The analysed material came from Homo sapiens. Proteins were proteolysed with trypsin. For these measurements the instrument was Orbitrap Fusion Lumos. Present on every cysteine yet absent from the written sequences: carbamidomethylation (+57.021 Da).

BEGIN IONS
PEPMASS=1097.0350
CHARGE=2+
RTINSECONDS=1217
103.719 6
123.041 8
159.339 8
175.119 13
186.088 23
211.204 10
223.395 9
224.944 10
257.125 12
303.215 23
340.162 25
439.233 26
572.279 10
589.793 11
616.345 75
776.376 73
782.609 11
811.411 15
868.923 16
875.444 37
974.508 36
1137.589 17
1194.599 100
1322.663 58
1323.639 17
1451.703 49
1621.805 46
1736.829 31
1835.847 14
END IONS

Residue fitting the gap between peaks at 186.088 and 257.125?
Spacing 71.037 -> alanine (A), residue mass 71.037.

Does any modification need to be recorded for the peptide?
No, none.

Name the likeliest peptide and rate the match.
ANATVDGLEQGYVVCPSEKR, probability 0.99

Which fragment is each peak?
175.119  y_1
186.088  b_2
257.125  b_3
303.215  y_2
340.162  b_4-H2O
439.233  b_5-H2O
616.345  y_5
776.376  y_6
811.411  y_14++
868.923  y_15++
875.444  y_7
974.508  y_8
1194.599  y_10
1322.663  y_11
1451.703  y_12
1621.805  y_14
1736.829  y_15

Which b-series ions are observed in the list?
b2 and b3.